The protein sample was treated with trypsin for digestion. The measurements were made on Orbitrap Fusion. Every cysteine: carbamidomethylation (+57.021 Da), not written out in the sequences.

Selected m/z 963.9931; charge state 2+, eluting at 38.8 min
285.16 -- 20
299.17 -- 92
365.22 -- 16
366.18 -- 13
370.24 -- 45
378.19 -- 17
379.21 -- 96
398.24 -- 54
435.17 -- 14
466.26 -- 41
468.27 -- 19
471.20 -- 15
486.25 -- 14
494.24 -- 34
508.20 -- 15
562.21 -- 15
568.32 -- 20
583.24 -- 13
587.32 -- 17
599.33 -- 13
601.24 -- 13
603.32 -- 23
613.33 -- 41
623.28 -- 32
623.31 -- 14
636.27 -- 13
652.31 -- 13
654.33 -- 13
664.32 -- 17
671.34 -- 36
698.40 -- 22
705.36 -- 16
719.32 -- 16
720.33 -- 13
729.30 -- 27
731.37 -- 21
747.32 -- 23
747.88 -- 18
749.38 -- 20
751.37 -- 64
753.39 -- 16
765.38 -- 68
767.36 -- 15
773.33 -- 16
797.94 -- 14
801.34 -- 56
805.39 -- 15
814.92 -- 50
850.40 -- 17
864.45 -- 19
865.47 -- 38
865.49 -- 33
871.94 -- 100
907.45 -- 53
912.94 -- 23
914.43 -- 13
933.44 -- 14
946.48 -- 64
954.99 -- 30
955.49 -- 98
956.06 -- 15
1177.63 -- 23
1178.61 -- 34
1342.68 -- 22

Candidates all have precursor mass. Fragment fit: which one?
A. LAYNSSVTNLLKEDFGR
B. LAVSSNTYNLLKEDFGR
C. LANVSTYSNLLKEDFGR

Candidate C.

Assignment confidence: 99%
Assigned peaks: 285.16 (int ANV), 299.17 (b3), 370.24 (a4), 379.21 (y3), 398.24 (b4), 486.25 (int LKED), 494.24 (y4), 623.28 (y5), 671.34 (y11++), 731.37 (b7-H2O), 749.38 (b7), 751.37 (y6), 765.38 (y13++), 814.92 (y14++), 864.45 (y7), 871.94 (y15++), 907.45 (y16++), 954.99 (precursor-H2O++), 955.49 (precursor-NH3++), 1178.61 (y10)